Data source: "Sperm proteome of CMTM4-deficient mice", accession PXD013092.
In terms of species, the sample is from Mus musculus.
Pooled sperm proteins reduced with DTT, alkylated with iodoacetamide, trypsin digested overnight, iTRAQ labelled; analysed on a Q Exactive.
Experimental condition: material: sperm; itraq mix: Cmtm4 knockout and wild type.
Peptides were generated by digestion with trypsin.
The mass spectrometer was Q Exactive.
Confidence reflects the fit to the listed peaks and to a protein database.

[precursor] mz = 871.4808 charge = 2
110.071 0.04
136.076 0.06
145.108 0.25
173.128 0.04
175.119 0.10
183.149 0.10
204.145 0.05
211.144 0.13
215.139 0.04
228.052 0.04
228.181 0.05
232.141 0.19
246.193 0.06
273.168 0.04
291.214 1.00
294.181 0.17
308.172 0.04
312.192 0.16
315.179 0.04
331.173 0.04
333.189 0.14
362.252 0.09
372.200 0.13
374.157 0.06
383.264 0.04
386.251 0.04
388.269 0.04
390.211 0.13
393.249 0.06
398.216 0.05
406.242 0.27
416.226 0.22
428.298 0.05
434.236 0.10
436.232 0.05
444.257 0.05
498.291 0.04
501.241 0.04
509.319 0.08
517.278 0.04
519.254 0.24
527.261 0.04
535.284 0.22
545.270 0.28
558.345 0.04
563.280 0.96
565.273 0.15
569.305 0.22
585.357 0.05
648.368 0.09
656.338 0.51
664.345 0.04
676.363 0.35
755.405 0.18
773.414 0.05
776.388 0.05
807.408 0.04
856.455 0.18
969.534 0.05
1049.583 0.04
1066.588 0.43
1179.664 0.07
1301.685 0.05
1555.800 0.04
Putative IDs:
1) (itraq4)-STTELPLTVSYDK(itraq4), probability 90%
Mods: an iTRAQ 4-plex tag on the N-terminus and an iTRAQ 4-plex tag on K13
Elemental formula: C72[13C]6H128N16[15N]2O26
Monoisotopic mass: 1740.9389 Da
Share of listed intensity explained: 75%
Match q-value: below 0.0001
Protein: Lipid scramblase CLPTM1L (Clptm1l, Q8BXA5)
Protein positions: 232-244
Taxon: Mus musculus
Measured neutral mass: 1740.947 Da
Residues the ladder does not order: none
Annotated peaks:
* 136.076 = imm. Y
* 145.108 = tag ion
* 183.149 = internal LP-28
* 204.145 = a1
* 211.144 = internal LP
* 215.139 = internal LT
* 232.141 = b1
* 291.214 = y1
* 294.181 = internal PLT-18
* 312.192 = internal PLT
* 315.179 = b2-18
* 333.189 = b2
* 406.242 = y2
* 416.226 = b3-18
* 434.236 = b3
* 498.291 = internal PLTVS
* 535.284 = a4
* 545.270 = b4-18
* 563.280 = b4
* 569.305 = y3
* 648.368 = a5
* 656.338 = y4
* 676.363 = b5
* 755.405 = y5
* 773.414 = b6
* 856.455 = y6
* 969.534 = y7
* 1066.588 = y8
* 1179.664 = y9